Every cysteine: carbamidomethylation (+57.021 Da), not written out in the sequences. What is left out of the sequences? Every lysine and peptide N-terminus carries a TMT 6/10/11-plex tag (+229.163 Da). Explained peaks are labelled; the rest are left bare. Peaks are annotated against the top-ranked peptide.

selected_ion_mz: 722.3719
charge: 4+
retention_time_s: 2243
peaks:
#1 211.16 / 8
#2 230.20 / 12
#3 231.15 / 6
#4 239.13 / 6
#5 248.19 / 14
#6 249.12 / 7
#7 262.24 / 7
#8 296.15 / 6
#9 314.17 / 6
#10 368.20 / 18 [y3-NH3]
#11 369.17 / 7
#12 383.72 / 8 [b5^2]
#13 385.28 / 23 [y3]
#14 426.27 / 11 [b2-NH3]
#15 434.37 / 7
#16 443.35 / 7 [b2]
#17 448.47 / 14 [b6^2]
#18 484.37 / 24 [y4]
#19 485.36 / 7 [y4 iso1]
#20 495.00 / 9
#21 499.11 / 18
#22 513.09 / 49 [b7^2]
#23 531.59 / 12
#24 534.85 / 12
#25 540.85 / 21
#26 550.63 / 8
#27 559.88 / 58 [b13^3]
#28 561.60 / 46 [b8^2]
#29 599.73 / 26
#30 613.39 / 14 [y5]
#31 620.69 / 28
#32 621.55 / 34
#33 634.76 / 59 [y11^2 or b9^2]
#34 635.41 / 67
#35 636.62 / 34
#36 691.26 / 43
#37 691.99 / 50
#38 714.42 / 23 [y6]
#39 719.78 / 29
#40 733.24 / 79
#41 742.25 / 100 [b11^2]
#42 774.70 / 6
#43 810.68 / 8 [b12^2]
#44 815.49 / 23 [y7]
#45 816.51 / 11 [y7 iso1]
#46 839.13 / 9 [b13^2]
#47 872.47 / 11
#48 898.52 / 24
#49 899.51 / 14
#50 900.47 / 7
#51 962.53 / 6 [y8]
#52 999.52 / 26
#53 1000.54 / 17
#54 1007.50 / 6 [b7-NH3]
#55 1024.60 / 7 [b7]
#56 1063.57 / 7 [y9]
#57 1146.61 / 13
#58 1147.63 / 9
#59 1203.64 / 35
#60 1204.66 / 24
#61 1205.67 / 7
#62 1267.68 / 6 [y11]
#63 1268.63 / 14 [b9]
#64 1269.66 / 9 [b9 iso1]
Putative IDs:
#1 GRPPEEEPFITHGFTM[+15.9949]TTEVPLR 0.99
Formula: C126[13C]4H201N32[15N]O39S
Calculated mass: 2885.4585 Da
Mass error: +0.0 ppm
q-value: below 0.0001
Protein: 1-phosphatidylinositol 4,5-bisphosphate phosphodiesterase beta-3 (Plcb3, P51432)
Location: 368-390
Species: Mus musculus
Measured neutral mass: 2885.458 Da
Stretches of unproven order: G1-R2, P3-E5, I10-T11, P21-R23

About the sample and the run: Species: Mus musculus. Digestion enzyme: trypsin. These spectra were measured on Orbitrap Eclipse. Expect fragment mass errors of up to 0.5 m/z.